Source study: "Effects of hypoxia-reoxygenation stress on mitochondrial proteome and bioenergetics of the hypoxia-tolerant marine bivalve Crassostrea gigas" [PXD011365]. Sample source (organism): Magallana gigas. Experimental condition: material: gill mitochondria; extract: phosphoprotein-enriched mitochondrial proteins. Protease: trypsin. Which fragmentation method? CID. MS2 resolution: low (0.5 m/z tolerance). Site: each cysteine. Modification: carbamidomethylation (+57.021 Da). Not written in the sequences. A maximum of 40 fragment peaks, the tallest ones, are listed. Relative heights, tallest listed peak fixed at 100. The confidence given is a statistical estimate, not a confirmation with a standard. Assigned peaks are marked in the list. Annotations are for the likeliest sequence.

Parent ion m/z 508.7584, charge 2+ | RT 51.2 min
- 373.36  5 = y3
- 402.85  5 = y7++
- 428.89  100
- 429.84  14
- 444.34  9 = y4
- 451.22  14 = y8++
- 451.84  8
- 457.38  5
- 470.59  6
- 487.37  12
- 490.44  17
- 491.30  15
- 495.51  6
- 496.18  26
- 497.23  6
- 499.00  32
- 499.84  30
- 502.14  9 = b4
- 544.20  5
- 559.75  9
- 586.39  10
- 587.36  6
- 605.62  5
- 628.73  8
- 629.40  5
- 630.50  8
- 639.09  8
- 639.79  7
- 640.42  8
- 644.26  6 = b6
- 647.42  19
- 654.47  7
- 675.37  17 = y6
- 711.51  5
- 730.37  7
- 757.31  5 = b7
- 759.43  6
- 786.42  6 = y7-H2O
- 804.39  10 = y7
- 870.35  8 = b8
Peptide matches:
  DPECAALIK [0.99]
Mods: only the fixed ones | Molecular formula: C43H73N11O15S | Theoretical neutral mass: 1015.5008 Da | Precursor mass error: +1.4 ppm | Bond coverage: 8 of 8